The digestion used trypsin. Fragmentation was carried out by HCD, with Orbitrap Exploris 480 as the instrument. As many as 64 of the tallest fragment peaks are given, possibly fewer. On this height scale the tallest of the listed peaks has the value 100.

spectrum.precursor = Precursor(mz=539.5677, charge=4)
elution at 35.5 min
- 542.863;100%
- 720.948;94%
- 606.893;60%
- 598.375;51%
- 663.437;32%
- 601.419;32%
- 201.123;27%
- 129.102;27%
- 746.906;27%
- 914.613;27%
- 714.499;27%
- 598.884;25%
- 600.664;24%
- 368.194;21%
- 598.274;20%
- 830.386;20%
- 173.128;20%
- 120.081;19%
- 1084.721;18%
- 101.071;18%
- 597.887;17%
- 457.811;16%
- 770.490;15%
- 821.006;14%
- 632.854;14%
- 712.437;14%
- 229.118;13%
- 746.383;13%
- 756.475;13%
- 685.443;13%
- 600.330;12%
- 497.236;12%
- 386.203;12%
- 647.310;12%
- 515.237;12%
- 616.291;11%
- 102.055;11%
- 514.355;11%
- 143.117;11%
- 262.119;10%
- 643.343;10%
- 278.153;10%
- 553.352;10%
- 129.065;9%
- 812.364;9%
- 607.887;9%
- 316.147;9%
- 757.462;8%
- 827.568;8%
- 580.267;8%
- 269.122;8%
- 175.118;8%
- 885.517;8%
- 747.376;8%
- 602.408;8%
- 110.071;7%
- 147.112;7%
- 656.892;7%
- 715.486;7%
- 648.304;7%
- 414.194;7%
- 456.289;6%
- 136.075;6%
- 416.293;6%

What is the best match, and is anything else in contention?
AGGTVETVDLQGLSLLGKIRK 0.99

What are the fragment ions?
101.071 is a2 | 102.055 is imm E | 129.065 is b2 | 129.102 is y1-H2O | 147.112 is y1 | 173.128 is int. TV-CO | 201.123 is int. TV | 229.118 is int. VE | 269.122 is b4-H2O | 316.147 is int. TVD | 368.194 is b5-H2O | 386.203 is b5 | 416.293 is y3 | 457.811 is y8²⁺ | 497.236 is b6-H2O | 514.355 is y9²⁺ | 515.237 is b6 | 542.863 is y10²⁺ | 597.887 is y11-H2O²⁺ | 598.274 is b7-H2O | 598.375 is y11-NH3²⁺ | 601.419 is y5 | 606.893 is y11²⁺ | 616.291 is b7 | 663.437 is y12²⁺ | 712.437 is y13-NH3²⁺ | 714.499 is y6 | 720.948 is y13²⁺ | 770.490 is y14²⁺ | 812.364 is b9-H2O | 821.006 is y15²⁺ | 827.568 is y7 | 830.386 is b9 | 885.517 is y16²⁺ | 914.613 is y8 | 1084.721 is y10

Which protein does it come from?
Nucleoside-diphosphate sugar epimerase (Amuc_0441, B2UNG7), residues 28 to 48.